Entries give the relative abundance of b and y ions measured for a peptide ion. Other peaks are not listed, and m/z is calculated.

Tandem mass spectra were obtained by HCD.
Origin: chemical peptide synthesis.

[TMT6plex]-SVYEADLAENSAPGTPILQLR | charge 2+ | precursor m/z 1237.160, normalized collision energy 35
    175.119: 23 "y1"
    288.203: 6 "y2"
    317.202: 35 "b1"
    416.271: 46 "b2"
    529.346: 10 "y4"
    579.334: 31 "b3"
    708.377: 54 "b4"
    739.482: 31 "y6"
    779.414: 21 "b5"
    840.530: 4 "y7"
    894.441: 100 "b6"
    897.552: 6 "y8"
    994.604: 71 "y9"
    1007.525: 37 "b7"
    1065.641: 17 "y10"
    1078.562: 31 "b8"
    1152.674: 15 "y11"
    1207.604: 23 "b9"
    1266.716: 29 "y12"
    1321.647: 13 "b10"
    1395.759: 19 "y13"
    1408.679: 13 "b11"
    1466.796: 27 "y14"
    1479.716: 19 "b12"
    1579.880: 40 "y15"
    1694.907: 13 "y16"
    1734.838: 4 "b15"
    1765.944: 17 "y17"
    1894.987: 8 "y18"

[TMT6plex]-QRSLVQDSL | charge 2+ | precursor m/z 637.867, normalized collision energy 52
    132.102: 65 "y1"
    219.134: 33 "y2"
    357.727: 28 "b4++"
    358.229: 100 "b1"
    407.261: 10 "b5++"
    471.290: 10 "b6++"
    514.330: 28 "b2"
    528.804: 8 "b7++"
    601.362: 18 "b3"
    714.446: 25 "b4"
    813.514: 10 "b5"
    917.505: 2 "y8"

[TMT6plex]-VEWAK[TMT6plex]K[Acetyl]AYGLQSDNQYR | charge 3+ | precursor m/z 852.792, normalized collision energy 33
    175.119: 35 "y1"
    329.239: 41 "b1"
    338.182: 7 "y2"
    458.281: 42 "b2"
    466.241: 6 "y3"
    536.831: 33 "b5++"
    580.284: 100 "y4"
    621.884: 64 "b6++"
    622.289: 1 "y10++"
    644.361: 14 "b3"
    657.403: 84 "b7++"
    695.311: 6 "y5"
    715.398: 13 "b4"
    738.934: 56 "b8++"
    767.445: 41 "b9++"
    782.343: 18 "y6"
    823.987: 37 "b10++"
    888.016: 30 "b11++"
    910.401: 16 "y7"
    921.489: 12 "y13++"
    931.532: 6 "b12++"
    957.008: 13 "y14++"
    989.046: 45 "b13++"
    1023.485: 8 "y8"
    1046.067: 7 "b14++"
    1050.047: 22 "y15++"
    1072.656: 2 "b5"
    1080.507: 27 "y9"
    1110.097: 9 "b15++"
    1114.568: 25 "y16++"
    1191.628: 14 "b16++"
    1243.570: 19 "y10"
    1313.798: 3 "b7"
    1314.607: 12 "y11"
    1484.713: 5 "y12"

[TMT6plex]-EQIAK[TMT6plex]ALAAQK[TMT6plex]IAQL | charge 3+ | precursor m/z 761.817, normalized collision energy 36
    132.102: 1 "y1"
    260.160: 6 "y2"
    359.213: 44 "b1"
    487.271: 38 "b2"
    514.829: 60 "b5++"
    536.340: 21 "y8++"
    550.347: 87 "b6++"
    592.882: 26 "y9++"
    600.355: 27 "b3"
    606.889: 100 "b7++"
    628.400: 13 "y10++"
    642.408: 93 "b8++"
    671.393: 19 "b4"
    677.927: 33 "b9++"
    741.956: 30 "b10++"
    801.540: 19 "y5"
    807.029: 9 "y11++"
    842.548: 36 "y12++"
    899.090: 28 "y13++"
    920.585: 11 "b11++"
    929.598: 14 "y6"
    963.119: 19 "y14++"
    977.127: 4 "b12++"
    1000.635: 29 "y7"
    1012.645: 8 "b13++"
    1028.651: 10 "b5"
    1071.672: 33 "y8"
    1099.688: 6 "b6"
    1184.756: 14 "y9"
    1212.772: 8 "b7"
    1255.794: 14 "y10"
    1283.809: 6 "b8"
    1354.846: 3 "b9"
    1482.904: 3 "b10"

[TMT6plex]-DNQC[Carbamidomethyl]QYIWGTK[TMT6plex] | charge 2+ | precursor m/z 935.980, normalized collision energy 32
    345.197: 35 "b1"
    376.276: 45 "y1"
    459.240: 17 "b2"
    477.323: 24 "y2"
    534.345: 81 "y3"
    587.299: 26 "b3"
    720.424: 100 "y4"
    747.329: 22 "b4"
    833.508: 35 "y5"
    875.388: 49 "b5"
    996.572: 28 "y6"
    1038.451: 80 "b6"
    1124.630: 13 "y7"
    1151.535: 76 "b7"
    1284.661: 13 "y8"
    1337.615: 26 "b8"
    1394.636: 12 "b9"
    1412.719: 7 "y9"
    1495.684: 12 "b10"
    1526.762: 13 "y10"

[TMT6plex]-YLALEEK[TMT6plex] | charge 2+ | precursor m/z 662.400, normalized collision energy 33
    376.276: 54 "y1"
    393.234: 100 "b1"
    505.318: 41 "y2"
    506.318: 65 "b2"
    577.355: 47 "b3"
    634.361: 29 "y3"
    690.439: 20 "b4"
    747.445: 21 "y4"
    818.482: 28 "y5"
    819.481: 28 "b5"
    931.566: 23 "y6"
    948.524: 8 "b6"

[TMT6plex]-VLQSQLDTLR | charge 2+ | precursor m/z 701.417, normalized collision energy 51
    175.119: 100 "y1"
    288.203: 14 "y2"
    329.239: 87 "b1"
    389.251: 36 "y3"
    442.323: 52 "b2"
    504.278: 3 "y4"
    570.381: 30 "b3"
    617.362: 1 "y5"
    657.413: 10 "b4"
    785.472: 4 "b5"

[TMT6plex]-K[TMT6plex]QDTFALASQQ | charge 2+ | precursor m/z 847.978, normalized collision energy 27
    147.076: 13 "y1"
    275.135: 13 "y2"
    362.167: 16 "y3"
    433.204: 10 "y4"
    539.818: 11 "b5++"
    546.288: 7 "y5"
    575.337: 36 "b6++"
    587.428: 5 "b1"
    617.325: 4 "y6"
    631.879: 73 "b7++"
    667.398: 100 "b8++"
    710.914: 53 "b9++"
    715.487: 2 "b2"
    764.394: 1 "y7"
    774.943: 82 "b10++"
    830.514: 25 "b3"
    865.441: 5 "y8"
    931.561: 4 "b4"
    1078.630: 8 "b5"
    1149.667: 15 "b6"
    1262.751: 19 "b7"
    1333.788: 23 "b8"
    1420.820: 10 "b9"